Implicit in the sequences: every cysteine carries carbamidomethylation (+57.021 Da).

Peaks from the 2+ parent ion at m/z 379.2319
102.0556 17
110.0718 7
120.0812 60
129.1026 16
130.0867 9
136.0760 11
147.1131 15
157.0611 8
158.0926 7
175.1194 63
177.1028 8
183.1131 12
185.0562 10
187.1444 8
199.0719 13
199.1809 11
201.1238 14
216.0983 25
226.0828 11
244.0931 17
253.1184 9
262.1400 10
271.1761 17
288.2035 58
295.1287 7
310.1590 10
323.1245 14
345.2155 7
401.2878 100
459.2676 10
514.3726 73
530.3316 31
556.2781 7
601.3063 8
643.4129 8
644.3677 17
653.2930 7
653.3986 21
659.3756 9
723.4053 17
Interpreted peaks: [(175.1194, "y1"), (288.2035, "y2"), (401.2878, "y3"), (514.3726, "y4"), (244.0931, "b3"), (158.0926, "y1-17"), (271.1761, "y2-17"), (226.0828, "b3-18"), (216.0983, "a3")]
Top candidate: GDALLLR
Confidence in the match: 45%
Not ruled out: GGIEILR, 15%
Different peptides fit this precursor.

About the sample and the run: The sample comes from Trypanosoma brucei. The protease used was trypsin. The mass spectrometer used for acquisition was Q Exactive. Charge deconvolution was applied to those fragments whose charge was readable.